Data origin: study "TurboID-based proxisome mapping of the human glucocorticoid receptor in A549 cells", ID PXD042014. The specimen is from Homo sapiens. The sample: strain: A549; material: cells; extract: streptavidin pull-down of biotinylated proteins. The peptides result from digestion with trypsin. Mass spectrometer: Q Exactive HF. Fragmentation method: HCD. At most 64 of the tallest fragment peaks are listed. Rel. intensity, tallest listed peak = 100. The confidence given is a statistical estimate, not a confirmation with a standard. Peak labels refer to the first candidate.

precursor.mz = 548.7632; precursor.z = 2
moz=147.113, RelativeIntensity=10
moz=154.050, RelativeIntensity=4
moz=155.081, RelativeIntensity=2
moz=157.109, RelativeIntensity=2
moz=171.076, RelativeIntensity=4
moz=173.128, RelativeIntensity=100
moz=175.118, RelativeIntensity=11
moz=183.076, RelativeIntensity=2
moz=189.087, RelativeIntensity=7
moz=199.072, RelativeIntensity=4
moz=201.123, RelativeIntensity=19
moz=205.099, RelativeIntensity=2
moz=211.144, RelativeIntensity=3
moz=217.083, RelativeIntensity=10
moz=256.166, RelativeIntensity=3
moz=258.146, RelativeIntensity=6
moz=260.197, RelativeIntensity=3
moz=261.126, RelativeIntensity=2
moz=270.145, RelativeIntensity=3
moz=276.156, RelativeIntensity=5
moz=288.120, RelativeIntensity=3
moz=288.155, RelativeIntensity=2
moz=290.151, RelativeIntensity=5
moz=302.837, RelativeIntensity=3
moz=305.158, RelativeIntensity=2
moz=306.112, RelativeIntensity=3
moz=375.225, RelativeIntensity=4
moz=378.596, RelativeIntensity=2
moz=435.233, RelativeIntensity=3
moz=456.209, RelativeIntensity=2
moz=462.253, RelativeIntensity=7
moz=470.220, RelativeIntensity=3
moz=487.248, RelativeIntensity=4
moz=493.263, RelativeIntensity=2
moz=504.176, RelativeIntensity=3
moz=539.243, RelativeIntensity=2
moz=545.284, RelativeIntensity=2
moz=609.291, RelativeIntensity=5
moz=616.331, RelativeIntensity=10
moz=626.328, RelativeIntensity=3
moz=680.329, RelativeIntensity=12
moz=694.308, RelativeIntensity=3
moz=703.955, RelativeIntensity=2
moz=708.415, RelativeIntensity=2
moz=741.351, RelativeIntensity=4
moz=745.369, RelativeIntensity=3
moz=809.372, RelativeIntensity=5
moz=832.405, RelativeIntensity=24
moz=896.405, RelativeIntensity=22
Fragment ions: {"y1 +K": 147.113, "y2 +E": 276.156, "y3 +V": 375.225, "y4 +S": 462.253, "y5 +M[Oxidation]": 609.291, "y6 +A": 680.329, "y7 +E": 809.372, "y8 +S": 896.405, "b2 +SL": 201.123, "b3 +S": 288.155, "y2-H2O": 258.146, "y6-CH4SO": 616.331, "y7-CH4SO": 745.369, "y8-CH4SO": 832.405, "b3-H2O": 270.145, "b5-H2O": 470.220, "a2": 173.128, "internal SE-CO": 189.087, "internal SE-H2O": 199.072, "internal SE": 217.083, "internal SEA": 288.120, "internal AM[Oxidation]S": 306.112}
Interpretation: SLSEAM[Oxidation]SVEK (confidence 99%)
Modifications: oxidation on M6 | Precursor mass error: +0.1 ppm | Backbone bonds with an ion: 8 of 9 | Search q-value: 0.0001 | Protein: Parafibromin (CDC73, Q6P1J9) | Protein positions: 172-181 | Protein's organism: Homo sapiens | Order not fixed by the main ion series: S1-L2